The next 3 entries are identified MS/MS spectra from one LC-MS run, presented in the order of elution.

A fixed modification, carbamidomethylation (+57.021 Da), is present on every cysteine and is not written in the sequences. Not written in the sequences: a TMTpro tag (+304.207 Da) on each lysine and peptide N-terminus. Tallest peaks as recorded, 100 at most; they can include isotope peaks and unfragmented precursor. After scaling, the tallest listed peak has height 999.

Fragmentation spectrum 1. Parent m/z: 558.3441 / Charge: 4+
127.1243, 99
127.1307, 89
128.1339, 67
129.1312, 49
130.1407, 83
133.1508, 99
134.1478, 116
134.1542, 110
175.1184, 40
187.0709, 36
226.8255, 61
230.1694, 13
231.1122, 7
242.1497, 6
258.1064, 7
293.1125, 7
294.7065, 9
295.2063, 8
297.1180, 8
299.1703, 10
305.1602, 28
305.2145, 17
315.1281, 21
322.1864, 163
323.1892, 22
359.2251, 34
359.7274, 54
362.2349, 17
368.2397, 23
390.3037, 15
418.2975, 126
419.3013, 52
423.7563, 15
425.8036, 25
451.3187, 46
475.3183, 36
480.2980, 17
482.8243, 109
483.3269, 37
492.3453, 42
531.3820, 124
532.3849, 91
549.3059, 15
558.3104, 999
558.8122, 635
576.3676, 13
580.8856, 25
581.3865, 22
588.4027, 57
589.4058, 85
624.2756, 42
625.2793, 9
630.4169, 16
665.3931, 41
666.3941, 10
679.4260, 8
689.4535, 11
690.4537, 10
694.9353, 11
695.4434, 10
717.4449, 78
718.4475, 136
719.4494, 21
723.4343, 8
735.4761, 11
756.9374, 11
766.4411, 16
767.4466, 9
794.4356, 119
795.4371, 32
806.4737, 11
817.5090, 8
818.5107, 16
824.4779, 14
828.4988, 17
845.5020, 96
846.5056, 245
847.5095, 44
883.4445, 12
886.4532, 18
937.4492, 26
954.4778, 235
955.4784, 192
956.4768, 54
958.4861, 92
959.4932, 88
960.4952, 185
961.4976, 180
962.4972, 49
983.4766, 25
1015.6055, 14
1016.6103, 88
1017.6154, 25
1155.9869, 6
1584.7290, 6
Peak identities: 127.12 is tag reporter, 127.13 is tag reporter, 128.13 is tag reporter, 129.13 is tag reporter, 130.14 is tag reporter, 133.15 is tag reporter, 134.15 is tag reporter, 134.15 is tag reporter, 305.21 is intact tag, 390.30 is a1, 418.30 is b1, 419.30 is b1 isotope, 425.80 is b2^2, 451.32 is y1, 482.82 is b3^2, 483.33 is b3^2 isotope, 580.89 is b5^2, 581.39 is b5^2 isotope, 630.42 is b6^2, 679.43 is y3, 694.94 is b7^2, 695.44 is b7^2 isotope, 824.48 is y4-18
Best match: IKNPVVEYDLK (90%)
Intensity explained: 20%

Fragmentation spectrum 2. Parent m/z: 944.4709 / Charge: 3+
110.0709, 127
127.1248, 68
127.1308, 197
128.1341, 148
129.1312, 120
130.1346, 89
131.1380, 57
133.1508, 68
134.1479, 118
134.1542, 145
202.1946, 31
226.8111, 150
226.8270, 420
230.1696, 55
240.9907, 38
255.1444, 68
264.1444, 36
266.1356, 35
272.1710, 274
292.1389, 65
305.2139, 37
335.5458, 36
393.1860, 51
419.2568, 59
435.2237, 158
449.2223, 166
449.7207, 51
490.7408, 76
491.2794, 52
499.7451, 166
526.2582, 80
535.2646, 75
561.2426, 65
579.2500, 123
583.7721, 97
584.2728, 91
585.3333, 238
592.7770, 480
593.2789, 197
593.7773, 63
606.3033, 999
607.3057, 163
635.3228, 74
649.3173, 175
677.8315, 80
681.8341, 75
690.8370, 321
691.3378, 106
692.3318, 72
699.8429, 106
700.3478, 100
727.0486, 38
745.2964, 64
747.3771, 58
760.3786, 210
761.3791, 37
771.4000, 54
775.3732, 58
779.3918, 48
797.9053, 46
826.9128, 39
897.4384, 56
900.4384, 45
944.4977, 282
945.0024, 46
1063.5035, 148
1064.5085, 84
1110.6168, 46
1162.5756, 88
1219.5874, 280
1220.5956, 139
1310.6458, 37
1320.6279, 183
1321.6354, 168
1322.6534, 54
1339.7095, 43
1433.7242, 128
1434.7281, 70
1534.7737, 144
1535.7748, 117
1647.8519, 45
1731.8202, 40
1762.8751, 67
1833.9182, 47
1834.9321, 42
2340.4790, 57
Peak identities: 110.07 is imm. H, 127.12 is tag reporter, 127.13 is tag reporter, 128.13 is tag reporter, 129.13 is tag reporter, 130.13 is tag reporter, 131.14 is tag reporter, 133.15 is tag reporter, 134.15 is tag reporter, 134.15 is tag reporter, 255.14 is y2-17, 272.17 is y2, 292.14 is internal-PGH, 305.21 is intact tag, 393.19 is internal-PGHT, 449.22 is b6^2, 449.72 is b6^2 isotope, 490.74 is b7-18^2, 491.28 is b2, 499.75 is b7^2, 526.26 is b8-18^2, 535.26 is b8^2, 579.25 is internal-PGHTAD, 583.77 is b9-18^2, 584.27 is b9-18^2 isotope, 585.33 is y5, 592.78 is b9^2, 593.28 is b9^2 isotope, 593.78 is b9^2 2nd isotope, 606.30 is b3, 607.31 is b3 isotope, 649.32 is b10^2, 690.84 is b11-18^2, 691.34 is b11-18^2 isotope, 699.84 is b11^2, 700.35 is b11^2 isotope, 747.38 is b12-18^2, 760.38 is b5, 761.38 is b5 isotope, 771.40 is y7, 797.91 is b13-18^2, 897.44 is b6, 900.44 is y8, 1063.50 is y9, 1064.51 is y9 isotope, 1162.58 is y10, 1219.59 is y11, 1220.60 is y11 isotope, 1320.63 is y12, 1321.64 is y12 isotope, 1433.72 is y13, 1434.73 is y13 isotope, 1534.77 is y14, 1535.77 is y14 isotope, 1647.85 is y15, 1762.88 is y16, 1833.92 is y17, 1834.93 is y17 isotope
Best match: ADDPGHTADLTLTGVYEADLAEPR (99%)
Intensity explained: 78%

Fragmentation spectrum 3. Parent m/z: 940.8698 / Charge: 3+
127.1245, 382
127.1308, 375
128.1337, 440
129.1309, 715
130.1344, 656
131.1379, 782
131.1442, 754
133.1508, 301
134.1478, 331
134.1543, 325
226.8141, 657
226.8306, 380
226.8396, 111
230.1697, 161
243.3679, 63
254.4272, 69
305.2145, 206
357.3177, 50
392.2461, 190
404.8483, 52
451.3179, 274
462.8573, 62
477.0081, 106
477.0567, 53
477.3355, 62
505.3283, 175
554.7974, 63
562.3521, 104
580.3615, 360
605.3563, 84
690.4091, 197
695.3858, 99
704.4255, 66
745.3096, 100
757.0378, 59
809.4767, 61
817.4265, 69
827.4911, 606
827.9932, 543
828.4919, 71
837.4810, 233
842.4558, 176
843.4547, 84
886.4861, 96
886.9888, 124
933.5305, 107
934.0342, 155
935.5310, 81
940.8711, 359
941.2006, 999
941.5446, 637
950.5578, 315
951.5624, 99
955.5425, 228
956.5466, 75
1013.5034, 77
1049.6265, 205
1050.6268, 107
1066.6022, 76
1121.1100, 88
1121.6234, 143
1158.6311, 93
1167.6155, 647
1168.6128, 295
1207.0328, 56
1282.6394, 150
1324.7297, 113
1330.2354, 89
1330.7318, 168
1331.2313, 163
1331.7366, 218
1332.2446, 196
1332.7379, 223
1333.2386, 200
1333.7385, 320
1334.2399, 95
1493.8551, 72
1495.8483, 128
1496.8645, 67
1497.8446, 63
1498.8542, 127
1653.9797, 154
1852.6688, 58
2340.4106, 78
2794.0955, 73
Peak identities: 127.12 is tag reporter, 127.13 is tag reporter, 128.13 is tag reporter, 129.13 is tag reporter, 130.13 is tag reporter, 131.14 is tag reporter, 131.14 is tag reporter, 133.15 is tag reporter, 134.15 is tag reporter, 134.15 is tag reporter, 305.21 is intact tag, 392.25 is b1, 451.32 is y1, 477.34 is a2, 505.33 is b2, 562.35 is b3, 580.36 is y2, 605.36 is internal-GKD, 690.41 is b4, 695.39 is y3, 704.43 is internal-VGKD, 809.48 is a5, 827.49 is b10^2, 827.99 is b10^2 isotope, 828.49 is b10^2 2nd isotope, 837.48 is b5, 842.46 is y4, 843.45 is y4 isotope, 886.49 is y10^2, 886.99 is y10^2 isotope, 933.53 is b12^2, 934.03 is b12^2 isotope, 940.87 is p^3, 941.20 is p^3 isotope, 950.56 is b6, 951.56 is b6 isotope, 955.54 is y5, 956.55 is y5 isotope, 1049.63 is b7, 1050.63 is b7 isotope, 1121.11 is b15^2, 1121.62 is y14-17^2, 1158.63 is y15^2, 1167.62 is y7, 1168.61 is y7 isotope, 1282.64 is y8, 1653.98 is b10
Best match: SIGQFLVGKDPDIFDEK (99%)
Intensity explained: 71%

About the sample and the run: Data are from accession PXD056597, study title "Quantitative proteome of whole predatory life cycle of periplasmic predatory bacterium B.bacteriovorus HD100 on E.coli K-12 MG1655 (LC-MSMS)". Organism: Bdellovibrio bacteriovorus HD100. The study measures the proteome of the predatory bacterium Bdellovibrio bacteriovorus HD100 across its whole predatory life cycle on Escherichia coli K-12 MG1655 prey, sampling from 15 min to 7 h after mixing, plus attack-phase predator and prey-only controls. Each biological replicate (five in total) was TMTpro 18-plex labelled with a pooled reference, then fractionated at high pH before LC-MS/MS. Sample conditions: strain: HD100 and K-12 MG1655; material: cell pellet; genotype: wild type; medium: Ca/HEPES buffer. Digestion was done with trypsin. Acquired on Orbitrap Fusion Lumos.